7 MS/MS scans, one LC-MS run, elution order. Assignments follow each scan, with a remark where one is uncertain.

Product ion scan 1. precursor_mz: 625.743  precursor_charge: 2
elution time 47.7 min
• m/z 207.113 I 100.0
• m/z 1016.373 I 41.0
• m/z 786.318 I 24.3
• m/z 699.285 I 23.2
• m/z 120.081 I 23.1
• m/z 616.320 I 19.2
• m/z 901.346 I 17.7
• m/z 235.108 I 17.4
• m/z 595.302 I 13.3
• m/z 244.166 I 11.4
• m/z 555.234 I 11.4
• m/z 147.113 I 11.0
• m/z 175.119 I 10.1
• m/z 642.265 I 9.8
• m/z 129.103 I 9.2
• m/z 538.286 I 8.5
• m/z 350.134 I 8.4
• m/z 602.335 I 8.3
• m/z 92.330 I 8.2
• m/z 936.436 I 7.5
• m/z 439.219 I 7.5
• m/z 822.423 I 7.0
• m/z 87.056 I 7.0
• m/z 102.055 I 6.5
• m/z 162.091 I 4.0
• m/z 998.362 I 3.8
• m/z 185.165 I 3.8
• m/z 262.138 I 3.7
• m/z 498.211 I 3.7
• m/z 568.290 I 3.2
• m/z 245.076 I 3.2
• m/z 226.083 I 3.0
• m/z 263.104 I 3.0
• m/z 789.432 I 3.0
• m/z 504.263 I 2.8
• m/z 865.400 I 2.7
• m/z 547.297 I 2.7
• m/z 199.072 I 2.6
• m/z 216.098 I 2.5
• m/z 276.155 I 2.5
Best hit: SFDDSGSGYC(+57.02)R
Estimated confidence: secure
Formula: C50H71N15O21S
Backbone bonds with an ion: 8 of 10
Organism: Mus musculus
Peak identities: 207.11 -> a2; 1016.37 -> y9; 786.32 -> y7; 699.29 -> y6; 120.08 -> imm(F); 901.35 -> y8; 235.11 -> b2; 555.23 -> y4; 175.12 -> y1; 642.27 -> y5; 350.13 -> b3; 998.36 -> y9-H2O; 498.21 -> y3; 263.10 -> internal FD

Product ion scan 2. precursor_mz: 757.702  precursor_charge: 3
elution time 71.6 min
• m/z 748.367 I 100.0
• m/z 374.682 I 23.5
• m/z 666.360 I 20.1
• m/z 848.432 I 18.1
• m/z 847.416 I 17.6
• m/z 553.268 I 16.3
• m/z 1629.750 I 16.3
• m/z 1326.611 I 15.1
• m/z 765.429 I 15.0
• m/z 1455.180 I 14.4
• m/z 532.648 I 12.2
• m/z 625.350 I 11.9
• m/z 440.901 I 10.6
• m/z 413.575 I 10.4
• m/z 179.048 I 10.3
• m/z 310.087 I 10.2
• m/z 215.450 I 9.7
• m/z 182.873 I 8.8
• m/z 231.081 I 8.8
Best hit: HSGSLALVSGDGDEVVPSQSSSR
Estimated confidence: uncertain
Peak identities: 748.37 -> y7; 374.68 -> y7^2+; 666.36 -> b7; 847.42 -> y8; 553.27 -> b6; 765.43 -> b8

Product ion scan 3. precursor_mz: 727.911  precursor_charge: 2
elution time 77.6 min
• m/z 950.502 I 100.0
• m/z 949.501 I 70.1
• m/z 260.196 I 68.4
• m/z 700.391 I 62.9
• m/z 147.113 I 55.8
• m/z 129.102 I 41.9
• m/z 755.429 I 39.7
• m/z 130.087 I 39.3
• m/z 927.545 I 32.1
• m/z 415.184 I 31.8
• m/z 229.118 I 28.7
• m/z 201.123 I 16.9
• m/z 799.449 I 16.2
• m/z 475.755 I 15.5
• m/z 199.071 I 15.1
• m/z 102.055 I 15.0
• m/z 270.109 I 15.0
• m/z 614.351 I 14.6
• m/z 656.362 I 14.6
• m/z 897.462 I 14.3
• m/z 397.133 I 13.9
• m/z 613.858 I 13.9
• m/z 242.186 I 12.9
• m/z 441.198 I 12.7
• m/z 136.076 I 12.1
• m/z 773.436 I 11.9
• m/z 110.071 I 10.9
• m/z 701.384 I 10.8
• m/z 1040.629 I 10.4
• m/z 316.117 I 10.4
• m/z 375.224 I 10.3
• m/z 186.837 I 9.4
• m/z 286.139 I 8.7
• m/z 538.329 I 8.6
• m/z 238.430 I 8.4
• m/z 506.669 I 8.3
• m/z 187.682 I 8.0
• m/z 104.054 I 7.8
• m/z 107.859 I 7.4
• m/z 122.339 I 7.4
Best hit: VEGEIKVPEVDIK
Estimated confidence: secure
Formula: C65H111N15O22
Backbone bonds with an ion: 9 of 12
Organism: Mus musculus
Peak identities: 260.20 -> y2; 700.39 -> y6; 147.11 -> y1; 129.10 -> y1-H2O; 755.43 -> b7; 130.09 -> y1-NH3; 927.55 -> y8; 415.18 -> b4; 229.12 -> b2; 201.12 -> a2; 799.45 -> y7; 102.06 -> imm(E); 656.36 -> b6; 613.86 -> y11^2+; 242.19 -> y2-H2O; 441.20 -> internal PEVD; 1040.63 -> y9; 375.22 -> y3; 286.14 -> b3

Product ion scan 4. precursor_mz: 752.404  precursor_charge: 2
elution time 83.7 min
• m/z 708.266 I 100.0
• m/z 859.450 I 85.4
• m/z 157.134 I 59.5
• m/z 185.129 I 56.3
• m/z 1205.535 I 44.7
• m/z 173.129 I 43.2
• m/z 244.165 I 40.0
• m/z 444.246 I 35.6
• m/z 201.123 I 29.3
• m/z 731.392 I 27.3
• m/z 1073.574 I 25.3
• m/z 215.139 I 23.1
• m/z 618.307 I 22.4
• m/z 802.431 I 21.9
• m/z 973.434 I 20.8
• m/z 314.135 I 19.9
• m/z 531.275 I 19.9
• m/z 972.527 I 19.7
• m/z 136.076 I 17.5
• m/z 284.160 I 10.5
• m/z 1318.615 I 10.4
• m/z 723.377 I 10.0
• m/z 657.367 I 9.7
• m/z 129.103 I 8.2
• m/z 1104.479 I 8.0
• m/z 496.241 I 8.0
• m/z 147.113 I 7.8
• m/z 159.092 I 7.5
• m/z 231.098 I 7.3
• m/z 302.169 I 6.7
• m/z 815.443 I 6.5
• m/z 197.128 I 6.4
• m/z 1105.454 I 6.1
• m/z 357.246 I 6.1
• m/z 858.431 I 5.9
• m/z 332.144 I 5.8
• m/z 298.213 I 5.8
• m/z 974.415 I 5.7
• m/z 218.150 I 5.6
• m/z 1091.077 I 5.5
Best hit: SLTETLGAISSPEAK
Estimated confidence: secure
Formula: C64H110N16O25
Backbone bonds with an ion: 12 of 14
Organism: Mus musculus
Peak identities: 859.45 -> y9; 157.13 -> internal AI-CO; 185.13 -> internal AI; 173.13 -> a2; 444.25 -> y4; 201.12 -> b2; 731.39 -> y7; 1073.57 -> y11; 215.14 -> internal LT; 618.31 -> y6; 802.43 -> y8; 314.14 -> internal SPE; 531.28 -> y5; 972.53 -> y10; 284.16 -> b3-H2O; 129.10 -> y1-H2O; 147.11 -> y1; 231.10 -> internal TE; 302.17 -> b3; 197.13 -> internal LT-H2O; 332.14 -> internal TET; 218.15 -> y2

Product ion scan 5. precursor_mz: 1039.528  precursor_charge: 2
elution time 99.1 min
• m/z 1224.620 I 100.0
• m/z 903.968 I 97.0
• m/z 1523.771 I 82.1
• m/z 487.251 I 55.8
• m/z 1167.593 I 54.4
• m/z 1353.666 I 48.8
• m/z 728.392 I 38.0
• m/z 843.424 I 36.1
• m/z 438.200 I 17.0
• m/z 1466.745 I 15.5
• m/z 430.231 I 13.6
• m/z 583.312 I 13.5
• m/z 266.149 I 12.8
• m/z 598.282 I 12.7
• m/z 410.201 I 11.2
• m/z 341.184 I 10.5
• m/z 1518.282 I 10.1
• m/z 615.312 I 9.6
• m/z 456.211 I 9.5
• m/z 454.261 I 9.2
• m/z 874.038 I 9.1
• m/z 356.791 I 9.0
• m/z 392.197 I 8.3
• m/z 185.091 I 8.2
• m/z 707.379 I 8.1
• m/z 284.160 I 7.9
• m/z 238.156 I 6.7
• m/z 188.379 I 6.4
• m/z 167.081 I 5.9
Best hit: GDVPSVGLEGPNIDLQGPEGK
Estimated confidence: secure
Formula: C89H144N24O33
Backbone bonds with an ion: 12 of 20
Organism: Mus musculus
Peak identities: 1224.62 -> y12; 903.97 -> y18^2+; 1523.77 -> y15; 487.25 -> y5; 1167.59 -> y11; 1353.67 -> y13; 728.39 -> y7; 843.42 -> y8; 438.20 -> b5-H2O; 1466.75 -> y14; 430.23 -> y4; 583.31 -> internal PSVGLE; 266.15 -> internal VPS-H2O; 598.28 -> y6-NH3; 341.18 -> internal PSVG; 615.31 -> y6; 456.21 -> b5; 185.09 -> internal PS; 707.38 -> b8-H2O; 284.16 -> internal VPS; 167.08 -> internal PS-H2O

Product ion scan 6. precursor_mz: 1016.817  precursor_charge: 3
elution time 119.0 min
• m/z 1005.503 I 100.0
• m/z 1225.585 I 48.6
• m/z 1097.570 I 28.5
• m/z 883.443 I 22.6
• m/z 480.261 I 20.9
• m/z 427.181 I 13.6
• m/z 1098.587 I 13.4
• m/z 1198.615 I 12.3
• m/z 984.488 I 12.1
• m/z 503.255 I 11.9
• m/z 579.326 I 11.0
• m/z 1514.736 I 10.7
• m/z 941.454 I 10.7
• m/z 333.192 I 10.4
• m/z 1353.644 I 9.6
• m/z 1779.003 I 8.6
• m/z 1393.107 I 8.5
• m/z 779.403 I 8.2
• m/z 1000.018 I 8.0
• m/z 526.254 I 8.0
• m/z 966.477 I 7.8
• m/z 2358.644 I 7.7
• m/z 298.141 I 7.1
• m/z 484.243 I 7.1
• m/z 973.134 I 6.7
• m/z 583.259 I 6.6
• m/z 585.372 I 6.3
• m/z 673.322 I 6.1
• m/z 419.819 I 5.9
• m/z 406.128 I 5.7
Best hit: DLRPGNMVTITC(+57.02)SSYQGYPEAEVFWK
Estimated confidence: probable
Formula: C136H202N34O42S2
Backbone bonds with an ion: 11 of 25
Organism: Mus musculus
Peak identities: 1005.50 -> y8; 1225.59 -> y10; 1097.57 -> b10; 883.44 -> b8; 480.26 -> y3; 427.18 -> internal PEAE; 1198.62 -> b11; 984.49 -> b9; 503.26 -> y8^2+; 579.33 -> y4; 333.19 -> y2; 1353.64 -> y11; 779.40 -> y6; 966.48 -> b9-H2O; 298.14 -> internal PEA; 484.24 -> b9-NH3^2+; 673.32 -> internal PEAEVF

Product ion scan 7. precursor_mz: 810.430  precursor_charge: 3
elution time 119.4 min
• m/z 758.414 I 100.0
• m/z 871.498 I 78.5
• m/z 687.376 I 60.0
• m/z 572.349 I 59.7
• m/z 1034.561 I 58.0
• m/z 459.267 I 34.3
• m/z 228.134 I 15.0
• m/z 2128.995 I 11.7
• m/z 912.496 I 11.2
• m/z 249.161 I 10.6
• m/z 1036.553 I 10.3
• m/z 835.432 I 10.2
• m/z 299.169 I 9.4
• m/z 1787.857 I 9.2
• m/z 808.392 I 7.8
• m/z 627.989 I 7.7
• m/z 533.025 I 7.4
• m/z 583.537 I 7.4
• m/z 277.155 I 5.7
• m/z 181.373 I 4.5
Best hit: LNAPSSLAASPDGTLYIADLGNIR
Estimated confidence: probable
Formula: C106H173N29O36
Backbone bonds with an ion: 8 of 23
Organism: Mus musculus
Peak identities: 758.41 -> y7; 871.50 -> y8; 687.38 -> y6; 572.35 -> y5; 1034.56 -> y9; 459.27 -> y4; 228.13 -> b2; 249.16 -> internal LY-CO; 299.17 -> b3; 277.16 -> internal LY

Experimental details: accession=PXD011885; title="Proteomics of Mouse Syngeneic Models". Taxonomy: Mus musculus. Lysis in 100 mM sodium carbonate; 20,000 g pellet as membrane fraction solubilised in RIPA; FASP digestion with trypsin/LysC; nano-LC C18 EASY-Spray column on Q Exactive, label-free (LFQ). Sample details: strain: LLCsr; tumor type: lung cancer; extract: membrane-enriched fraction. Digestion protease: trypsin. The peptide ions were fragmented by HCD; the mass spectrometer was Q Exactive.